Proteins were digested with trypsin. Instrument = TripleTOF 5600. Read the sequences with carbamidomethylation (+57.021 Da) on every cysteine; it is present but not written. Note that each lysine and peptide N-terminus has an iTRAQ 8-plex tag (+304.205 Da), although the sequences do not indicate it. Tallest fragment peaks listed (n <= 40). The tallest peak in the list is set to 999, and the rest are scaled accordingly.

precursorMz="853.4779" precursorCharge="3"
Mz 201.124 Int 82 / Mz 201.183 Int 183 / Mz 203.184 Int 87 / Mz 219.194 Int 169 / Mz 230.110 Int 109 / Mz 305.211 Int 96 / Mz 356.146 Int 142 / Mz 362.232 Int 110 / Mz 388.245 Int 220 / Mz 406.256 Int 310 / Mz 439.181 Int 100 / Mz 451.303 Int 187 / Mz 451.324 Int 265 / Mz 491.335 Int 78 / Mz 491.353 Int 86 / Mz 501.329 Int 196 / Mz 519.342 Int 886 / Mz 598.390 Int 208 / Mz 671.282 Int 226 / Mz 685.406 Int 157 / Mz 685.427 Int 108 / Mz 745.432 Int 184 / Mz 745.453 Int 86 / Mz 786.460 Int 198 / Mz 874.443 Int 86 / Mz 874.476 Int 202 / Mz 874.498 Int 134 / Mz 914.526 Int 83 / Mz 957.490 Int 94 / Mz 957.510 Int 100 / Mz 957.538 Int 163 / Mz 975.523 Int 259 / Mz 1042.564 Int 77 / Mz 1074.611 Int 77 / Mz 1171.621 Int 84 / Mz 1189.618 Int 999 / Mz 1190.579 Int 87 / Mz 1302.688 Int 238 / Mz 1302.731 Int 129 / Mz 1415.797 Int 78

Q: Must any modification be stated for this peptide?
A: None to report.

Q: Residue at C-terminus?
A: K, that is, lysine.

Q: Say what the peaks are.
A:
  451.324 y1+ +K
  598.390 y2+ +F
  685.427 y3+ +S
  786.460 y4+ +T
  914.526 y5+ +Q
  1042.564 y6+ +Q
  685.406 y9++ +LIT
  406.256 b1+ +T
  519.342 b2+ +L
  745.432 b4+ +PE
  874.476 b5+ +E
  975.523 b6+ +T
  1074.611 b7+ +V
  1189.618 b8+ +D
  1302.688 b9+ +L
  1415.797 b10+ +I
  501.329 b2-H2O+
  957.510 b6-H2O+
  1171.621 b8-H2O+
  491.353 a2+
  201.124 internal TV
  230.110 internal TQ
  356.146 internal PEE
  671.282 internal PEETVD
  305.211 intact tag

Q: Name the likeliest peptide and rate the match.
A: TLPEETVDLITQQTSFK
Estimated confidence: 99%

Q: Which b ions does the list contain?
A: b1, b2, b4, b5, b6, b7, b8, b9 and b10.

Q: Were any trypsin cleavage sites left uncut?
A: There are none.

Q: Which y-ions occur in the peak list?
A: y1, y2, y3, y4, y5, y6 and y9.